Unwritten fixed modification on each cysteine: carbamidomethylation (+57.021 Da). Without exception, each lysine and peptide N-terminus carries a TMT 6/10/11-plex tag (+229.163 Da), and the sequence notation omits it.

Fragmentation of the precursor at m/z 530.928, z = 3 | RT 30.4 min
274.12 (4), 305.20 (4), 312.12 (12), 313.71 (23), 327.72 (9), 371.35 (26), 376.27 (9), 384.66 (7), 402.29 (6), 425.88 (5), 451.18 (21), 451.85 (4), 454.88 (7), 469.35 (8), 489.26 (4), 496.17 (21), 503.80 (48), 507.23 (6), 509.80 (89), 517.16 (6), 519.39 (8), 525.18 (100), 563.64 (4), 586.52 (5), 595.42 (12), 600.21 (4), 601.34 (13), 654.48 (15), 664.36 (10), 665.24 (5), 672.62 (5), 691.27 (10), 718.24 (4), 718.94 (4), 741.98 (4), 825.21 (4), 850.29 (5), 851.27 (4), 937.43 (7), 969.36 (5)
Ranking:
1) TWHSWM(+15.99)DNIR (good)
Mods: oxidation on M6
Calculated mass: 1589.7612 Da
Backbone bonds with an ion: 4 of 9
Protein: Valine--tRNA ligase (Vars1, Q9Z1Q9)
Location: 707-716
Species: Mus musculus
Neutral mass: 1589.762 Da
Peaks accounted for:
402.29 → y3
664.36 → y5
850.29 → y6
425.88 → y6^2
937.43 → y7
469.35 → y7^2
654.48 → b3
327.72 → b3^2
371.35 → b4^2
595.42 → b7^2
489.26 → a2
525.18 → parent-H2O^3
665.24 → y5 isotope

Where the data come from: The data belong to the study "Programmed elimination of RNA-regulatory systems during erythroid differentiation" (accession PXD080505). The study's record names Homo sapiens and Mus musculus. Recorded for this sample: material: sorted blood reticulocytes; method: TMT multiplexed, SPS-MS3 with FAIMS; fraction: BPRP fraction 02. Proteolysis was carried out with trypsin. The experiment used CID for fragmentation. Fragment tolerance: 0.5 m/z.